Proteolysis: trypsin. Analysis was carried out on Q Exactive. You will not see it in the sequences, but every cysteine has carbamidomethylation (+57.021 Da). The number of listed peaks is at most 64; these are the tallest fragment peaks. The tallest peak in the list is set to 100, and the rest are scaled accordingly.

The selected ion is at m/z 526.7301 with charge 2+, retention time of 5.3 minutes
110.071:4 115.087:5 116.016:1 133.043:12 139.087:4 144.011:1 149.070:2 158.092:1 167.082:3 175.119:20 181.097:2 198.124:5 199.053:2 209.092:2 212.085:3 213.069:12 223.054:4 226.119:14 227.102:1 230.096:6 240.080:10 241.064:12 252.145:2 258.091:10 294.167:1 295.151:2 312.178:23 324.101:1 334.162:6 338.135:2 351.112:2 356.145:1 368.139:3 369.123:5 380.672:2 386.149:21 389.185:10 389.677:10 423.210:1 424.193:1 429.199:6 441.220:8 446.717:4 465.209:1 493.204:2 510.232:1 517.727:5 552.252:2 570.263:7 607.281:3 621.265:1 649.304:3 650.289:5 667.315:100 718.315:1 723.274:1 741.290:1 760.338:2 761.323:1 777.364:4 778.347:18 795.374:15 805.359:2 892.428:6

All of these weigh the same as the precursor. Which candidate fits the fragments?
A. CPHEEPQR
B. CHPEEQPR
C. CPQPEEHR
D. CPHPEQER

The answer is CPQPEEHR, option C. Matched b and y ions: 5 for A, 3 for B, 12 for C and 5 for D.

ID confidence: near certain
Peak identities: 110.071 is immonium H; 133.043 is a1; 158.092 is y1-NH3; 175.119 is y1; 198.124 is internal-PQ-CO; 209.092 is internal-PE-H2O; 226.119 is internal-PQ; 227.102 is internal-PE; 230.096 is a2; 240.080 is b2-H2O; 258.091 is b2; 294.167 is y2-H2O; 295.151 is y2-NH3; 312.178 is y2; 334.162 is y5++; 338.135 is internal-PEE-H2O; 356.145 is internal-PEE; 368.139 is b3-H2O; 369.123 is b3-NH3; 386.149 is b3; 389.185 is y6-H2O++; 389.677 is y6-NH3++; 423.210 is y3-H2O; 424.193 is y3-NH3; 441.220 is y3; 446.717 is y7++; 493.204 is internal-PEEH; 517.727 is p-H2O++; 552.252 is y4-H2O; 570.263 is y4; 649.304 is y5-H2O; 650.289 is y5-NH3; 667.315 is y5; 718.315 is internal-PQPEEH; 723.274 is b6-H2O; 741.290 is b6; 777.364 is y6-H2O; 778.347 is y6-NH3; 795.374 is y6; 892.428 is y7